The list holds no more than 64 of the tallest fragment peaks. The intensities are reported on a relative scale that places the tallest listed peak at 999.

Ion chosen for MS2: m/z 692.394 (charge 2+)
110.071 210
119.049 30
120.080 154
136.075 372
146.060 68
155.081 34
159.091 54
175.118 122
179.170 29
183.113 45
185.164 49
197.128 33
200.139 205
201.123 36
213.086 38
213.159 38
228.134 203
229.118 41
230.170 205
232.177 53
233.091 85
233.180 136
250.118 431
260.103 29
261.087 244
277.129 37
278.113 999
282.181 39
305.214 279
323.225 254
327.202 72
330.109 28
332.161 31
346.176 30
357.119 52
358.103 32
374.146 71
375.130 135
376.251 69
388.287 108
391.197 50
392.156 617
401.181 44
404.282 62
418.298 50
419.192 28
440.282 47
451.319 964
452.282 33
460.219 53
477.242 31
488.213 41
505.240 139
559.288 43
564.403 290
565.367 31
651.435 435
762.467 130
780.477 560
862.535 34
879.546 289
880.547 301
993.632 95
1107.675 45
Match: NYNLVESLK(tmtpro)
Est. probability: 0.99
Lower-ranked matches: n/a
Modified residues: a TMTpro tag on K9
Matched intensity: 74%
Cleavages seen: 7 of 8
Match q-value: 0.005
Neutral mass: 1382.773 Da
Order taken from the database: N1-Y2
Labelled peaks: 278.11 -> b2+; 451.32 -> y1+; 392.16 -> b3+; 780.48 -> y4+; 651.44 -> y3+; 250.12 -> a2+; 136.08 -> imm. Y; 880.55 -> y5+ M+1; 564.40 -> y2+; 879.55 -> y5+; 305.21 -> tag ion; 261.09 -> b2-NH3+; 200.14 -> int NL-CO; 228.13 -> int NL; 505.24 -> b4+; 375.13 -> b3-NH3+; 762.47 -> y4-H2O+; 327.20 -> int NLV; 374.15 -> b3-H2O+; 391.20 -> int YNL; 185.16 -> int LV-CO; 183.11 -> int SL-H2O; 488.21 -> b4-NH3+; 229.12 -> int VE; 213.16 -> int LV; 201.12 -> int SL; 477.24 -> a4+; 260.10 -> b2-H2O+

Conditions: Biological source: Homo sapiens. Cleaved with trypsin. Peptides were fragmented with HCD and the spectra were recorded on Orbitrap Exploris 480.